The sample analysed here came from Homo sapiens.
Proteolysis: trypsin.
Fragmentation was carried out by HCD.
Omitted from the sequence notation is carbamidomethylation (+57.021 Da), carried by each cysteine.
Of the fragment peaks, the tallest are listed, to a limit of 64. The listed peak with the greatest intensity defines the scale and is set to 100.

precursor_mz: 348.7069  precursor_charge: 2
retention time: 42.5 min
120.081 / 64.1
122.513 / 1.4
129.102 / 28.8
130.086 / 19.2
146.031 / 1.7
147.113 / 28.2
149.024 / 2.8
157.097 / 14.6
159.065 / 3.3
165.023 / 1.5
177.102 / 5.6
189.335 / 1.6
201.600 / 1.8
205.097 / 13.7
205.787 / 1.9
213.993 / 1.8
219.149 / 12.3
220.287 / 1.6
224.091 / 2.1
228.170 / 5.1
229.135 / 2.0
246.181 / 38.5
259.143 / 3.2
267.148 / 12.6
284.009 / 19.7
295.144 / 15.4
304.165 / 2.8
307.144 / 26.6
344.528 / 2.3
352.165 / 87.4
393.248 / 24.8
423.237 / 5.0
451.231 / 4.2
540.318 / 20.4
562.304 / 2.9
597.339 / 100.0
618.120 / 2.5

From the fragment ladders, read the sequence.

Precursor (2+) at m/z 348.7069: neutral mass 695.399 Da.

y ladder, read from the C-terminal end, beginning with water plus a proton (19.018):
y1 147.113: +128.095 = K
y2 246.181: +99.068 = V
y3 393.248: +147.067 = F
y4 540.318: +147.070 = F
y5 597.339: +57.021 = G
From the last y ion to the whole peptide (MH+): 99.07 = V

The b series goes from the N-terminus, and its starting value is a proton (1.007):
b? 157.097: +156.090 = perhaps R, or G + V (order unknown)
b? 304.165: +147.068 = F
b? 451.231: +147.066 = F
The last b ion falls 227.16 short of MH+ minus water, which corresponds to perhaps K + V (order unknown)

The matched peptide reads VGFFVK and has a calculated mass of 695.401 Da.

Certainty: almost certain, 98%
Fragment assignments: imm F (120.081) | a(2) (129.102) | y(1)-NH3 (130.086) | y(1) (147.113) | b(2) (157.097) | GF-CO internal (177.102) | GF internal (205.097) | y(2)-H2O (228.170) | y(2) (246.181) | FF-CO internal (267.148) | FF internal (295.144) | b(3) (304.165) | GFF internal (352.165) | y(3) (393.248) | a(4) (423.237) | b(4) (451.231) | y(4) (540.318) | y(5) (597.339)